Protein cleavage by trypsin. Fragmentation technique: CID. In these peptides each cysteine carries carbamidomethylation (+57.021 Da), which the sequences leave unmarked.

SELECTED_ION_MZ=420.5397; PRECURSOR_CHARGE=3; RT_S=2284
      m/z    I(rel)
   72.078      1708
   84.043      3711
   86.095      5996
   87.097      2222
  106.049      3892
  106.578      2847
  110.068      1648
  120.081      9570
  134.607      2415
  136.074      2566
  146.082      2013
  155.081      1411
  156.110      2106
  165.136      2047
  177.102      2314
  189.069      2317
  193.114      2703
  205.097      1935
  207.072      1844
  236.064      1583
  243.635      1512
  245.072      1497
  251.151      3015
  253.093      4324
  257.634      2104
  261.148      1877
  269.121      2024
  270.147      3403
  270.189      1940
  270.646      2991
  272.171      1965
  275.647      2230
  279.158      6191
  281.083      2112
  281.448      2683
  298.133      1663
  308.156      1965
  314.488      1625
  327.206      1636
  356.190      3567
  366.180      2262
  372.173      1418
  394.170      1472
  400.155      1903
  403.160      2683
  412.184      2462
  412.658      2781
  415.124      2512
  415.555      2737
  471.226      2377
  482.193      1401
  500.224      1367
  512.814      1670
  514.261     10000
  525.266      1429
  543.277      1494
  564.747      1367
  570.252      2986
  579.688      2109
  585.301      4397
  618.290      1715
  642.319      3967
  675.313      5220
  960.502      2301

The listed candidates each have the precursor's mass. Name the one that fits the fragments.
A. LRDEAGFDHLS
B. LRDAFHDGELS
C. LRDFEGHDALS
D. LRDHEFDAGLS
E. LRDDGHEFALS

Candidate A: LRDEAGFDHLS.

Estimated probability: 99%
Interpreted peaks: 514.261 is b4 | 120.081 is imm F | 86.095 is imm L/I | 675.313 is y6 | 585.301 is b5 | 642.319 is b6 | 106.049 is y1 | 356.190 is y3 | 193.114 is b3^2 | 471.226 is y4 | 366.180 is internal DHL | 257.634 is b4^2 | 270.189 is b2 | 618.290 is y5 | 110.068 is imm H | 564.747 is y10-H2O^2